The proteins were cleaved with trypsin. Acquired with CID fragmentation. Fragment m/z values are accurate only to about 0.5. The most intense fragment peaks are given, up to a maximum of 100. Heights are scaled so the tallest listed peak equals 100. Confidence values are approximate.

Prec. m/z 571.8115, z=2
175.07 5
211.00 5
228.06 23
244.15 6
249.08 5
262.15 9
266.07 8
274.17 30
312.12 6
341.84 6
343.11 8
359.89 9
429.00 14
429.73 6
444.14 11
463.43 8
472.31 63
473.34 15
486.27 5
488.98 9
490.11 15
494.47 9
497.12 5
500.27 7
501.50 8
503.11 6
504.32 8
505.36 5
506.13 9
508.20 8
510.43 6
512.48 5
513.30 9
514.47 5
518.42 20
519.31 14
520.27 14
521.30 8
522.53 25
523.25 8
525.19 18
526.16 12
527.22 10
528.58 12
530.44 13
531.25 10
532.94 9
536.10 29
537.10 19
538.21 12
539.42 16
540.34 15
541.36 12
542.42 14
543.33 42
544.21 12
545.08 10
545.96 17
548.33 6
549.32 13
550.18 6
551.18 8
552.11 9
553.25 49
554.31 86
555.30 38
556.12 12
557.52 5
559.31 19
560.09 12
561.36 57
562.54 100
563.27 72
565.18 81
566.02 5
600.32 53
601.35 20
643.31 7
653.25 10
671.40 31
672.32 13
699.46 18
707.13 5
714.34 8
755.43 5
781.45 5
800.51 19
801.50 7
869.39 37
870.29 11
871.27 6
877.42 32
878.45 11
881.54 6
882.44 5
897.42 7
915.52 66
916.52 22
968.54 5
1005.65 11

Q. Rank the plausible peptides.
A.
* VQDTVQPLSR - very strong

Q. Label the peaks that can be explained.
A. 562.54 is precursor-H2O^2 | 915.52 is y8 | 472.31 is y4 | 600.32 is y5 | 543.33 is b5 | 671.40 is b6 | 522.53 is y9^2 | 228.06 is b2 | 916.52 is y8+i | 601.35 is y5+i | 800.51 is y7 | 699.46 is y6 | 473.34 is y4+i | 672.32 is b6+i | 544.21 is b5+i | 444.14 is b4 | 262.15 is y2 | 343.11 is b3 | 897.42 is y8-H2O | 801.50 is y7+i | 881.54 is b8 | 244.15 is y2-H2O | 968.54 is b9 | 175.07 is y1

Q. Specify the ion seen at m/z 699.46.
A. The peak at m/z 699.46 is y6: the last 6 residues (VQPLSR), charge 1+.

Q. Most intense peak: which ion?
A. m/z 562.54 is identified as precursor-H2O^2, representing the whole peptide after loss of water.